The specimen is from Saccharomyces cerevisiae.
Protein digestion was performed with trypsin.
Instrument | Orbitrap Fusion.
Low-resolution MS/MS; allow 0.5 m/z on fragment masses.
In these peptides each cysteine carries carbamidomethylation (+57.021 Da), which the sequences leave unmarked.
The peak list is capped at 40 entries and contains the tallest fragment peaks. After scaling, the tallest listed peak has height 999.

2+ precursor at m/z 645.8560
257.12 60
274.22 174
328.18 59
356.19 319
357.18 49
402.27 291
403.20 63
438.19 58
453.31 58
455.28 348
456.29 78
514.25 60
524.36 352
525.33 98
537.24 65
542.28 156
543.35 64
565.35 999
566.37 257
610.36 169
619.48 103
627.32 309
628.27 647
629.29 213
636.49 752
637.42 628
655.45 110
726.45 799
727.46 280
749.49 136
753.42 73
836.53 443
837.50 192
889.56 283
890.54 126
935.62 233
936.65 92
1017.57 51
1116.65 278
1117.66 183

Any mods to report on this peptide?
No, none to report.

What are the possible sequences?
* IENPSLVSLYR - very high, 99%

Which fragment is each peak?
619.48 is y5-H2O, 753.42 is b7, 935.62 is b9-H2O, 936.65 is b9-H2O iso1, 1116.65 is b10, 1117.66 is b10 iso1

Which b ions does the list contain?
b7 and b10.

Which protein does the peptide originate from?
1,3-beta-glucan synthase component FKS3 (FKS3, Q04952), residues 885 to 895.